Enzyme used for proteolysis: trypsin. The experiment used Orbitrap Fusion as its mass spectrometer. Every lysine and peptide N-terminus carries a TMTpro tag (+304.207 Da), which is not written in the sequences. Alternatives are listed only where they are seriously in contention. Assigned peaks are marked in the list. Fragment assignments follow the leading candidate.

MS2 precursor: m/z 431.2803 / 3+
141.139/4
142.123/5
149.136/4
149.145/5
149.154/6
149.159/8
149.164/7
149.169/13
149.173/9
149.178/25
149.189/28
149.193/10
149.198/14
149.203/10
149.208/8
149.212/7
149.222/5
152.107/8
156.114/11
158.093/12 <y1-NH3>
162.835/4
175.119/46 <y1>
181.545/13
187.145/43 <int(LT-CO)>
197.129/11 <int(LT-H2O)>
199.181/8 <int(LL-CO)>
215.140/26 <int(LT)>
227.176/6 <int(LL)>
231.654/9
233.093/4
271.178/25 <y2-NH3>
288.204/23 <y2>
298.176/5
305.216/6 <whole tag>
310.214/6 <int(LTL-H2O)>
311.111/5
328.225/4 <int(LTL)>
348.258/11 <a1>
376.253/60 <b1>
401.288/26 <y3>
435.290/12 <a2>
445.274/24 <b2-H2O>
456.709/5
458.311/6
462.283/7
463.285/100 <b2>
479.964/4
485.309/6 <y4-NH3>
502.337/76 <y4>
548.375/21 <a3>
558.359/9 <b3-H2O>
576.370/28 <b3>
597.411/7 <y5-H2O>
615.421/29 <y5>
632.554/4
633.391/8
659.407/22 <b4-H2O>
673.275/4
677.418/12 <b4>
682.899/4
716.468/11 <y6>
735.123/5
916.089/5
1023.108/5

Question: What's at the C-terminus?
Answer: It is arginine (R).

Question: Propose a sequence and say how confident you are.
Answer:
#1 ASLTLTLLR (prob. 0.99)

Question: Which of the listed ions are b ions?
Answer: b1, b2, b3 and b4.